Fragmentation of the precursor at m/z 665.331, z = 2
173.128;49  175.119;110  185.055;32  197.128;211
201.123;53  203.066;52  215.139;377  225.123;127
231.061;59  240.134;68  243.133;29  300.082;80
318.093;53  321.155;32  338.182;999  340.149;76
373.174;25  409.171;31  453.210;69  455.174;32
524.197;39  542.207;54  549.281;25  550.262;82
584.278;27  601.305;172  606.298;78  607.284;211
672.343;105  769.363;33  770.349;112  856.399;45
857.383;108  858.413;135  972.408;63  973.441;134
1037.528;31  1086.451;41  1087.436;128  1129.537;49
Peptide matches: {"VTGVDWAPNTNR": "near certain"}
Modified residues: none | Monoisotopic mass: 1328.6473 Da | Precursor neutral mass: 1328.647 Da | Order taken from the database: V1-T2, G3-V4, D5-W6, P8-N11
Peak assignments: 175.119 = y1; 601.305 = y5; 672.343 = y6; 973.441 = y8; 1129.537 = y10; 201.123 = b2; 584.278 = y5-NH3; 607.284 = y11-NH3^2; 240.134 = b3-H2O; 173.128 = a2; 373.174 = internal TGVD

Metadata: Conditions of this sample: organism: Eulimnogammarus verrucosus; material: hemocytes. The peptides result from digestion with trypsin. Spectrometer: Q Exactive.